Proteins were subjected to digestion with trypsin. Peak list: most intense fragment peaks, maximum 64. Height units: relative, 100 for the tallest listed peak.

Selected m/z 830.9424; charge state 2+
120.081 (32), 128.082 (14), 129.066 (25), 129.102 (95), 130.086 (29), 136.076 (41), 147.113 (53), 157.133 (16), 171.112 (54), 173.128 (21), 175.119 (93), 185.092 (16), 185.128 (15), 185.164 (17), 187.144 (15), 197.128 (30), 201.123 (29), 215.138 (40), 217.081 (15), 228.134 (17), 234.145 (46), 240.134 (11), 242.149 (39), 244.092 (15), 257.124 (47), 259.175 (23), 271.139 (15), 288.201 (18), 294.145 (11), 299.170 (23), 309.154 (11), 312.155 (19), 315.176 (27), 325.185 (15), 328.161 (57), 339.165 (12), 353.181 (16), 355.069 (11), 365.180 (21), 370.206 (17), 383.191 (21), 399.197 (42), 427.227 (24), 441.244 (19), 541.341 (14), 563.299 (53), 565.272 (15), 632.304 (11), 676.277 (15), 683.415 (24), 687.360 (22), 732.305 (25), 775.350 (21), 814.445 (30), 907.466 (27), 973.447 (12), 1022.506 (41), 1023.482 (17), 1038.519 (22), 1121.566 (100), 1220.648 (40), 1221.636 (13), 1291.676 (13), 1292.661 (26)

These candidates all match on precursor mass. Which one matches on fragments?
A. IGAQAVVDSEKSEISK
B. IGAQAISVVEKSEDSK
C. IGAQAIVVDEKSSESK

A
b and y ions matched in the spectrum: 12 for A, 8 for B and 8 for C.

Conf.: near certain, 99%
Peak annotations:
129.10	y1-H2O
130.09	y1-NH3
147.11	y1
171.11	b2
234.15	y2
242.15	b3
257.12	internal GAQ
271.14	internal AQA
299.17	internal QAV
328.16	internal GAQA
353.18	b4-NH3
370.21	b4
441.24	b5
563.30	y5
907.47	y8
1022.51	y9
1121.57	y10
1220.65	y11
1291.68	y12